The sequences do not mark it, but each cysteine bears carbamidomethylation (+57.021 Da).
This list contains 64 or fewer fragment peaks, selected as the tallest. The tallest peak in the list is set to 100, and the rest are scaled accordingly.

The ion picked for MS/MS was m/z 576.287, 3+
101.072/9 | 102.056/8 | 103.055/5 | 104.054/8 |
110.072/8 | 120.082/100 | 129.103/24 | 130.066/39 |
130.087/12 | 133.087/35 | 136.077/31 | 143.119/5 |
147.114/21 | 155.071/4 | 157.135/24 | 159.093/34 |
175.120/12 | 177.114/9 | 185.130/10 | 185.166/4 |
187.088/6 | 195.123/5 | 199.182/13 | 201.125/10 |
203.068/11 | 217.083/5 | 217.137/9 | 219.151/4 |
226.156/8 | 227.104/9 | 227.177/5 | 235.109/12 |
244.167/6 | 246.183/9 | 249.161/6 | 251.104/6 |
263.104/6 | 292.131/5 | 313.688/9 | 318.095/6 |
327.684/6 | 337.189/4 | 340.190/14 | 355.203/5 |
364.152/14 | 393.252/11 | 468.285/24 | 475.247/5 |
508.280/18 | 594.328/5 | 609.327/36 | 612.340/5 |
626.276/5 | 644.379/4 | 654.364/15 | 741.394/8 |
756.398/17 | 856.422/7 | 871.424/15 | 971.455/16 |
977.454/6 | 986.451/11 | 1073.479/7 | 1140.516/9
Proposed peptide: KPELWSDDFTDFVK, probability 0.70 or KPELWSDN(+0.98)FTDFVK, probability 0.20
The evidence is split between these peptides.
Interpreted peaks (first sequence): 102.056 [imm(E)], 120.082 [imm(F)], 129.103 [y(1)-H2O], 130.087 [y(1)-NH3], 147.114 [y(1)], 159.093 [imm(W)], 203.068 [internal SD], 217.083 [internal TD], 226.156 [b(2)], 227.104 [internal PE], 235.109 [internal DF-CO], 246.183 [y(2)], 263.104 [internal DF], 318.095 [internal SDD], 327.684 [b(5)++], 337.189 [b(3)-H2O], 340.190 [internal PEL], 355.203 [b(3)], 364.152 [internal DFT], 393.252 [y(3)], 468.285 [b(4)], 508.280 [y(4)], 609.327 [y(5)], 654.364 [b(5)], 741.394 [b(6)], 756.398 [y(6)], 856.422 [b(7)], 871.424 [y(7)], 971.455 [b(8)], 986.451 [y(8)], 1073.479 [y(9)]

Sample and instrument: Taxon: Homo sapiens. Cleavage enzyme: trypsin. Ions fragmented via HCD.